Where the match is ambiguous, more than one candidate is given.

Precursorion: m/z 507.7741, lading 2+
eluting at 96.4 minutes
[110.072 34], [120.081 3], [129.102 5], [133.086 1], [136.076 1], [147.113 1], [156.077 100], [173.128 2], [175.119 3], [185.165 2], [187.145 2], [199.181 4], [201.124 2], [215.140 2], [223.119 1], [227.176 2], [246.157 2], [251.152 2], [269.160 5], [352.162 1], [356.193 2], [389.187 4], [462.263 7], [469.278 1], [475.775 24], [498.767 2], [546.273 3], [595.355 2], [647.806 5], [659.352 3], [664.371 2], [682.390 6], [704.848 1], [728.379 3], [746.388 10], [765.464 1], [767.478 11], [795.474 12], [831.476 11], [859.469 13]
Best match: M[Oxidation]REIISIH
Conf.: 98%
Calculated mass: 1013.5328 Da
Error: +0.8 ppm
Share of listed intensity explained: 81%
Cleavage: one end was not made by the enzyme
Stretches of unproven order: M1-I4
Fragment ions:
[110.072 34] [immonium H], [120.081 3] [none], [129.102 5] [none], [133.086 1] [none], [136.076 1] [none], [147.113 1] [none], [156.077 100] [y(1)], [173.128 2] [internal-IS-CO], [175.119 3] [none], [185.165 2] [none], [187.145 2] [none], [199.181 4] [internal-II-CO], [201.124 2] [internal-IS], [215.140 2] [none], [223.119 1] [none], [227.176 2] [internal-II], [246.157 2] [none], [251.152 2] [y(2)-H2O], [269.160 5] [y(2)], [352.162 1] [none], [356.193 2] [y(3)], [389.187 4] [none], [462.263 7] [none], [469.278 1] [y(4)], [475.775 24] [precursor-CH4SO²⁺], [498.767 2] [precursor-H2O²⁺], [546.273 3] [b(4)], [595.355 2] [b(5)-CH4SO], [647.806 5] [none], [659.352 3] [b(5)], [664.371 2] [none], [682.390 6] [b(6)-CH4SO], [704.848 1] [none], [728.379 3] [b(6)-H2O], [746.388 10] [b(6)], [765.464 1] [none], [767.478 11] [none], [795.474 12] [b(7)-CH4SO], [831.476 11] [a(7)], [859.469 13] [b(7)]

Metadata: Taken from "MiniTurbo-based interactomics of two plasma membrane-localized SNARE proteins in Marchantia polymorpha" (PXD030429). Sample organism: Marchantia polymorpha. Enzyme used for proteolysis: trypsin. Which instrument and fragmentation? Q Exactive and HCD.